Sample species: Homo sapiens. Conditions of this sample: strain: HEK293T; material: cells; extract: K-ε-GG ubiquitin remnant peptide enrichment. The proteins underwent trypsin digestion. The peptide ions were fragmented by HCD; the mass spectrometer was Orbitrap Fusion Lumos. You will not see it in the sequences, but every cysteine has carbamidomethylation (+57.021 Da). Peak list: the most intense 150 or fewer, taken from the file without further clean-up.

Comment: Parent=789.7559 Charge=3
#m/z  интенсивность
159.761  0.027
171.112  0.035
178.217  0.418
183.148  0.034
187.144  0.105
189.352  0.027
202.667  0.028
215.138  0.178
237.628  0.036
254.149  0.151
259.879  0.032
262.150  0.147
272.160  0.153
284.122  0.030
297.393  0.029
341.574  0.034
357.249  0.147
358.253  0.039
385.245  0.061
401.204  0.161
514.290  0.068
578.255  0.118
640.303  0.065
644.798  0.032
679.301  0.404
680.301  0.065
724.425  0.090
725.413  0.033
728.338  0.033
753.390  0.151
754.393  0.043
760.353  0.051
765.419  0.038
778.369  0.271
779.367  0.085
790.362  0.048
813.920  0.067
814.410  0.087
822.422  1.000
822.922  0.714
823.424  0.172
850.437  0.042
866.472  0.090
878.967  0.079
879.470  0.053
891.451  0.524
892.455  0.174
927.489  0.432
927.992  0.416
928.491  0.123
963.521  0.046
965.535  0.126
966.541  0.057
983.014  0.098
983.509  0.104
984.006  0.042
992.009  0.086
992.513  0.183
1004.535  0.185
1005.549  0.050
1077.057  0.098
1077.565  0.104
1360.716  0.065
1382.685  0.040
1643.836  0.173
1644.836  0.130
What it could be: {"ITGIEPLPGENK[GG]ILVTSNDSR": 0.99}
Monoisotopic mass: 2366.2442 Da; Precursor mass error: +0.7 ppm; Share of listed intensity explained: 84%; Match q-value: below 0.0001; Source protein: WD repeat-containing protein 44 (WDR44, Q5JSH3); Location: 745-765; Protein's organism: Homo sapiens; Neutral mass: 2366.246 Da; Order not fixed by the main ion series: I1-T2, P8-E10, N11-K12, S17-D19, S20-R21
Matched peaks:
171.11: internal-GI
187.14: a2
215.14: b2
254.15: b3-H2O
262.15: y2
272.16: b3
284.12: internal-PGE
357.25: a4
358.25: a4 13C
385.25: b4
401.20: internal-TGIE
514.29: b5
578.26: y5
640.30: internal-PGENK[GG]
679.30: y6
680.30: y6 13C
724.43: b7
753.39: internal-PGENK[GG]I
754.39: internal-PGENK[GG]I 13C
760.35: y7-H2O
778.37: y7
779.37: y7 13C
822.42: y14 2+
822.92: y14 2+ 13C
823.42: y14 2+ 13C2
878.97: y15 2+
879.47: y15 2+ 13C
891.45: y8
892.46: y8 13C
927.49: y16 2+
927.99: y16 2+ 13C
928.49: y16 2+ 13C2
983.01: y17-H2O 2+
983.51: y17-H2O 2+ 13C
984.01: y17-H2O 2+ 13C2
992.01: y17 2+
992.51: y17 2+ 13C
1004.54: y9
1077.06: y19 2+
1077.57: y19 2+ 13C
1360.72: y11
1643.84: y14
1644.84: y14 13C